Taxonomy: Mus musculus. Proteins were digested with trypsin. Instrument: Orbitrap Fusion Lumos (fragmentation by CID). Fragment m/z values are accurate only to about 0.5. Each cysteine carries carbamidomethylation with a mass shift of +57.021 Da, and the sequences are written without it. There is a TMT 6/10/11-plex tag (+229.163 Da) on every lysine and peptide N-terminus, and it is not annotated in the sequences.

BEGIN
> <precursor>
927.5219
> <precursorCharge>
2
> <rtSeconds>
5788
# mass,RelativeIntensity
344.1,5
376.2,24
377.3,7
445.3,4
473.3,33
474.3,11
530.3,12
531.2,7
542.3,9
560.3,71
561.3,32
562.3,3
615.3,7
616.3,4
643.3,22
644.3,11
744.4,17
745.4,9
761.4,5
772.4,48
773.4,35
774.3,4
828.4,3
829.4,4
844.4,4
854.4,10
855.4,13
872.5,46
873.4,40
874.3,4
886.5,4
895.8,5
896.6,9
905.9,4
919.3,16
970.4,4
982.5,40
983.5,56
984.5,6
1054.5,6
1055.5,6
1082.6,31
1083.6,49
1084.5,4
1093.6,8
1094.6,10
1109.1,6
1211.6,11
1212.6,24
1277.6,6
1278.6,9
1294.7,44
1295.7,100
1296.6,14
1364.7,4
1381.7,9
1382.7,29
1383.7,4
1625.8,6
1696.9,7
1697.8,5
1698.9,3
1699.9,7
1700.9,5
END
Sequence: NEGITQPLPDSPK
How sure: very likely
Mods: only the fixed ones | Error: -0.4 ppm | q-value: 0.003 | From protein: Calpastatin (Cast, P51125) | Species: Mus musculus | Residues whose order the peaks leave open: E2-G3, P7-L8, P9-D10, S11-P12
What each peak is:
y1 376.2
y3 560.3
y5 772.4
y7 982.5
y9 1211.6
b1 344.1
b3 530.3
b4 643.3
b5 744.4
b6 872.5
b8 1082.6
b10 1294.7
y3-H2O 542.3
y8-NH3 1093.6
b6-H2O 854.4
b6-NH3 855.4
b10-NH3 1277.6
a2 445.3
a4 615.3
a6 844.4
a8 1054.5
b2 or y2 473.3
b11 or y11 1381.7
precursor-NH3++ 919.3
y1 isotope 377.3
y3 isotope 561.3
b4 isotope 644.3
b5 isotope 745.4